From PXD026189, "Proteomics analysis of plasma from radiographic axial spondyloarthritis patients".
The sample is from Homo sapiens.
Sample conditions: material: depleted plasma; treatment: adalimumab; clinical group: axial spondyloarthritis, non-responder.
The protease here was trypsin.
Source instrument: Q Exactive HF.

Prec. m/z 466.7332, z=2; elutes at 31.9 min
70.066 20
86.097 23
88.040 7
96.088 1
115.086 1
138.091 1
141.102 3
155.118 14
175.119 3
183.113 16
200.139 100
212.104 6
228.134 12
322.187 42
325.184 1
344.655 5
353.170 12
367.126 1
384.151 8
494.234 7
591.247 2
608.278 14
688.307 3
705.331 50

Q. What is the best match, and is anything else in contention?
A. NLPNGDFR (confidence 99%)

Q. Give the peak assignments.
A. 200.139 a(2), 705.331 y(6), 322.187 y(2), 86.097 imm L/I, 70.066 imm P, 608.278 y(5), 228.134 b(2), 353.170 y(6)^2, 384.151 int PNGD, 88.040 imm D, 494.234 y(4), 212.104 int PN, 344.655 y(6)-17^2, 175.119 y(1), 688.307 y(6)-17, 591.247 y(5)-17, 325.184 b(3)

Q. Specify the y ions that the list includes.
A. y1, y2, y4, y5 and y6.